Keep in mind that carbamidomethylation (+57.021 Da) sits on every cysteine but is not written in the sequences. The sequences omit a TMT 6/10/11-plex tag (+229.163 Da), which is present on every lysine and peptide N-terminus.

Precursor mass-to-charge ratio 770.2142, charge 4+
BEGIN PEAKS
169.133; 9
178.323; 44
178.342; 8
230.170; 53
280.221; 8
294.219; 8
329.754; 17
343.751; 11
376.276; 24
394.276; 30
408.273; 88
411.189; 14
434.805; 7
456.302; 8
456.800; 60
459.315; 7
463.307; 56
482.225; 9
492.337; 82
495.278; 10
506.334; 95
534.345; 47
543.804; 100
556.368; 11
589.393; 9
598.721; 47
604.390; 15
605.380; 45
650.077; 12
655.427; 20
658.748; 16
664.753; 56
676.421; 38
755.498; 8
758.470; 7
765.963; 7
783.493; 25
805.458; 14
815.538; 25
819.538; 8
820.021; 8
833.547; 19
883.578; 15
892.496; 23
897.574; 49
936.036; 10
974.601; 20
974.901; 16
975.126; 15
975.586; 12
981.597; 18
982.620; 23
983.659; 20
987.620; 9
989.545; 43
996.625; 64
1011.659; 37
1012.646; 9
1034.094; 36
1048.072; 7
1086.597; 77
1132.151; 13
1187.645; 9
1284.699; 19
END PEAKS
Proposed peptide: KVEPVPVTKQPTPPSEAAASK [near certain]
Mods: only the fixed ones
Formula: C128[13C]16H241N29[15N]4O39
Calculated monoisotopic mass: 3076.8308 Da
Intensity explained: 75%
Measured neutral mass: 3076.828 Da
Residues the ladder does not order: P6-V7, T8-K9
Fragment assignments: 230.170 -> whole tag; 294.219 -> b1(2+); 343.751 -> b2(2+); 376.276 -> y1; 408.273 -> b3(2+); 411.189 -> int(PPSE); 456.800 -> b4(2+); 459.315 -> int(TK); 463.307 -> y2; 482.225 -> int(PPSEA); 495.278 -> y8(2+); 506.334 -> b5(2+); 534.345 -> y3; 543.804 -> y9(2+); 598.721 -> b10(3+); 604.390 -> b7(2+); 605.380 -> y4; 664.753 -> b12(3+); 676.421 -> y5; 758.470 -> b15(3+); 765.963 -> precursor-17(4+); 783.493 -> int(PVTKQ); 805.458 -> y6; 815.538 -> b3; 833.547 -> b9(2+); 892.496 -> y7; 897.574 -> b10(2+); 936.036 -> y14(2+); 983.659 -> a5; 987.620 -> b12-18(2+); 989.545 -> y8; 996.625 -> b12(2+); 1011.659 -> b5; 1034.094 -> y16(2+); 1086.597 -> y9; 1132.151 -> y18(2+); 1187.645 -> y10; 1284.699 -> y11

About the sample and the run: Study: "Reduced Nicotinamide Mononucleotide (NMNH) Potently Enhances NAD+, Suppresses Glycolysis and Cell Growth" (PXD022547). The specimen is from Homo sapiens. Recorded for this sample: material: cultured cells. The proteins were cleaved with trypsin. Fragmentation was carried out by HCD, with Orbitrap Fusion Lumos as the instrument.